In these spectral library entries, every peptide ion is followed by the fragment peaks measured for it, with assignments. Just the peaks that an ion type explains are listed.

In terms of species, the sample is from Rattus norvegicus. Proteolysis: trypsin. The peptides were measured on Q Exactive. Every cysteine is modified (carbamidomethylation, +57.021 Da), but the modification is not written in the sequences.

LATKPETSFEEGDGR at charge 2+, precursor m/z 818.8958
1. 157.133  66 (a2)
2. 175.118  78 (y1)
3. 185.129  191 (b2)
4. 212.141  149 (int TK-H2O)
5. 227.103  17 (int PE)
6. 230.149  434 (int TK)
7. 232.139  232 (y2)
8. 283.179  49 (int ATK-H2O)
9. 286.175  80 (b3)
10. 301.187  34 (int ATK)
11. 396.259  53 (b4-H2O)
12. 404.189  49 (y4)
13. 533.237  47 (y5)
14. 612.260  30 (y11++)
15. 676.315  40 (y12++)
16. 726.836  37 (y13++)
17. 809.892  39 (prec-H2O++)
18. 896.364  57 (y8)
19. 997.409  93 (y9)
20. 1126.475  43 (y10)
21. 1205.514  40 (y11-H2O)
22. 1223.528  999 (y11)
Probability: 0.99

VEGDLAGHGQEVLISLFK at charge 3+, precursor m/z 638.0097
1. 120.081  999 (imm. F)
2. 129.103  224 (y1-H2O)
3. 130.087  91 (y1-NH3)
4. 147.113  260 (y1)
5. 201.123  765 (a2)
6. 229.120  292 (b2)
7. 286.140  101 (b3)
8. 294.182  274 (y2)
9. 407.267  78 (y3)
10. 494.296  205 (y4)
11. 607.374  79 (y5)
12. 720.464  70 (y6)
13. 1133.650  112 (y10)
Probability: 0.99

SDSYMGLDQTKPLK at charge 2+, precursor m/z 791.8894
1. 129.103  667 (y1-H2O)
2. 130.087  264 (y1-NH3)
3. 136.075  877 (imm. Y)
4. 147.113  632 (y1)
5. 203.066  597 (b2)
6. 211.145  174 (int PL)
7. 223.108  400 (int SY-CO)
8. 230.150  188 (int TK)
9. 244.092  190 (int DQ)
10. 251.103  253 (int SY)
11. 272.087  628 (b3-H2O)
12. 290.099  678 (b3)
13. 357.251  757 (y3)
14. 425.170  179 (a4)
15. 435.148  525 (b4-H2O)
16. 453.162  151 (b4)
17. 485.348  186 (y4)
18. 586.392  149 (y5)
19. 829.483  434 (y7)
20. 999.573  999 (y9)
21. 1130.606  568 (y10)
Probability: 0.99

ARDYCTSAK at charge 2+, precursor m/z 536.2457
1. 129.102  999 (y1-H2O)
2. 130.086  642 (y1-NH3)
3. 133.042  119 (imm. C(cam))
4. 136.075  291 (imm. Y)
5. 147.113  748 (y1)
6. 200.138  115 (y2-H2O)
7. 211.118  186 (b2-NH3)
8. 218.149  351 (y2)
9. 305.183  190 (y3)
10. 506.235  169 (b4)
11. 666.265  201 (b5)
12. 739.318  171 (a6)
13. 749.316  67 (b6-H2O)
14. 767.322  117 (b6)
15. 826.350  203 (y7-H2O)
16. 836.321  121 (b7-H2O)
17. 854.342  258 (b7)
18. 897.387  477 (a8)
19. 925.389  277 (b8)
Probability: 0.99